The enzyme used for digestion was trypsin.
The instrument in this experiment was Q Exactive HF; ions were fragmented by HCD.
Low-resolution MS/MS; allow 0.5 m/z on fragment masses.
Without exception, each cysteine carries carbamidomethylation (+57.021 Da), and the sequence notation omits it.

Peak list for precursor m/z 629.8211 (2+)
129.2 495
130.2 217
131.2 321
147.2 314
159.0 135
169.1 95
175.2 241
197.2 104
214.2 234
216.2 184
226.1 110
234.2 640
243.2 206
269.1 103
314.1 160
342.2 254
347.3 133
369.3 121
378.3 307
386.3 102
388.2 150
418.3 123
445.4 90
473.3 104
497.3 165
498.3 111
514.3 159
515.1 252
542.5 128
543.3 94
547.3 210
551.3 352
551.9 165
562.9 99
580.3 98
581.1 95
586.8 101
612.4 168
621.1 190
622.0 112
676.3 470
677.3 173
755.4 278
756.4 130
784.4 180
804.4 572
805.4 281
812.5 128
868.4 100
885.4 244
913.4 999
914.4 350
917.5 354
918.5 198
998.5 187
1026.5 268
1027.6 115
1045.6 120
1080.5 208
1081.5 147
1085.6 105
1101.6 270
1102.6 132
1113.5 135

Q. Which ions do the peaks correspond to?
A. 175.2 [y1], 197.2 [b2-NH3], 214.2 [b2], 342.2 [b3], 418.3 [y3], 547.3 [y4], 580.3 [y9²⁺], 621.1 [precursor-H2O²⁺], 676.3 [y5], 677.3 [y5 isotope], 804.4 [y6], 805.4 [y6 isotope], 917.5 [y7], 918.5 [y7 isotope], 1045.6 [y8]

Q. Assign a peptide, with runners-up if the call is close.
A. VNQLKEENER (prob. 0.99)

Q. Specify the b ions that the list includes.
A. b2 and b3.

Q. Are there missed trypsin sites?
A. 1 in total, after K5.

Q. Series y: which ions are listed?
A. y1, y3, y4, y5, y6, y7, y8 and y9.

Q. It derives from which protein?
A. CCAAT/enhancer-binding protein gamma (CEBPG, P53567), residues 94 to 103.